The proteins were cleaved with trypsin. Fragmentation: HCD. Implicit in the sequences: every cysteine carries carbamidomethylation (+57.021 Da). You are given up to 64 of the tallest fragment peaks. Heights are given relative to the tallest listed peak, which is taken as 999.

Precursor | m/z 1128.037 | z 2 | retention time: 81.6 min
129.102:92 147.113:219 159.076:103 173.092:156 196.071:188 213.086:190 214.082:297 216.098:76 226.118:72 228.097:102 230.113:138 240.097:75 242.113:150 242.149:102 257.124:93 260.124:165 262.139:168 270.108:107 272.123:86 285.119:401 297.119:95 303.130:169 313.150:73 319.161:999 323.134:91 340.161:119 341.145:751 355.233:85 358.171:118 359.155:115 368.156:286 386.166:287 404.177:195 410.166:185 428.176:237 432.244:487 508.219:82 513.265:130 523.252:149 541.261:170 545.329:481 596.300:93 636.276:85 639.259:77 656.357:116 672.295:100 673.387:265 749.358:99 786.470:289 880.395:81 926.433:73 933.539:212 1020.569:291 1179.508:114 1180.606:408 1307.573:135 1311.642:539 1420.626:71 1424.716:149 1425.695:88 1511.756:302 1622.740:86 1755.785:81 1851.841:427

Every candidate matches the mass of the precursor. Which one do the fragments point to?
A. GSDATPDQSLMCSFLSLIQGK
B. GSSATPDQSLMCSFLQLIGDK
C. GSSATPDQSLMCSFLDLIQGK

Answer: B
Count the b and y ions that match: 1 for A, 15 for B and 11 for C.

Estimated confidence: 99%
Peak annotations:
m/z 129.10: y1-H2O+
m/z 147.11: y1+
m/z 159.08: internal SA
m/z 173.09: internal AT
m/z 213.09: internal PD
m/z 214.08: b3-H2O+
m/z 216.10: internal QS
m/z 242.11: internal SAT-H2O
m/z 242.15: internal LQ
m/z 260.12: internal SAT
m/z 262.14: y2+
m/z 285.12: b4-H2O+
m/z 303.13: b4+
m/z 319.16: y3+
m/z 341.15: internal PDQ
m/z 355.23: internal LQL
m/z 386.17: b5-H2O+
m/z 404.18: b5+
m/z 428.18: internal PDQS
m/z 432.24: y4+
m/z 508.22: internal CSFL
m/z 541.26: internal PDQSL
m/z 545.33: y5+
m/z 656.36: y6-NH3+
m/z 673.39: y6+
m/z 786.47: y7+
m/z 933.54: y8+
m/z 1020.57: y9+
m/z 1180.61: y10+
m/z 1311.64: y11+
m/z 1424.72: y12+
m/z 1511.76: y13+